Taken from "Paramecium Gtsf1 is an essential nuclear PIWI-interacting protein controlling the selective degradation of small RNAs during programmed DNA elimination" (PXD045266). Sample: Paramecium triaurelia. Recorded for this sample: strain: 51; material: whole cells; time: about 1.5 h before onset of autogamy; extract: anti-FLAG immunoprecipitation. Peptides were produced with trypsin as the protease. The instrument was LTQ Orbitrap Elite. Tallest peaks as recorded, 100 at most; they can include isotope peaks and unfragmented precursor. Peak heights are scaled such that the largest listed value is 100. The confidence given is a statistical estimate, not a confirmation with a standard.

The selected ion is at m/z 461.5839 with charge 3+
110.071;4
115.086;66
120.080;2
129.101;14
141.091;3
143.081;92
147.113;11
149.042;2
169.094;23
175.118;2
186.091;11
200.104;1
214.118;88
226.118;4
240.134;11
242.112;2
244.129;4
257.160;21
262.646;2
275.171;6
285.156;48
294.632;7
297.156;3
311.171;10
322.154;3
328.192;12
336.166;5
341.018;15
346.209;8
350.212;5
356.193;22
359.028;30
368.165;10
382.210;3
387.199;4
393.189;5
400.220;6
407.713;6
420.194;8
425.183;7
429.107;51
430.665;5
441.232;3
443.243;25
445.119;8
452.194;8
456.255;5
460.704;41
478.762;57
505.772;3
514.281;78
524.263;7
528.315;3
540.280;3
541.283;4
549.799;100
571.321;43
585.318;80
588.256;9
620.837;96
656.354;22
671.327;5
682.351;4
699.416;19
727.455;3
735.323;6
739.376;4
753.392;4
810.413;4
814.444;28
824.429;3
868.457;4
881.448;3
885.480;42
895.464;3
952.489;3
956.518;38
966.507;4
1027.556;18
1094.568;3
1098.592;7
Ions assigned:
147.113 → y1 +K
275.171 → y2 +Q
346.209 → y3 +A
571.321 → y5 +PQ
699.416 → y6 +K
350.212 → y6++
814.444 → y7 +D
885.480 → y8 +A
443.243 → y8++
956.518 → y9 +A
478.762 → y9++
1027.556 → y10 +A
514.281 → y10++
1098.592 → y11 +A
549.799 → y11++
585.318 → y12++ +A
620.837 → y13++ +A
656.354 → y14++ +A
143.081 → b2 +AA
214.118 → b3 +A
285.156 → b4 +A
356.193 → b5 +A
257.160 → y2-H2O
456.255 → y4-H2O
868.457 → y8-NH3
505.772 → y10-NH3++
541.283 → y11-NH3++
115.086 → a2
200.104 → internal QA
226.118 → internal PQ
244.129 → internal DK
297.156 → internal PQA
Best hit: AAAAAAAADKPQAQK (99%)
Modified residues: none
Formula: C58H99N19O20
Monoisotopic mass: 1381.7314 Da
Bonds covered: 13 of 14
Order taken from the database: P11-Q12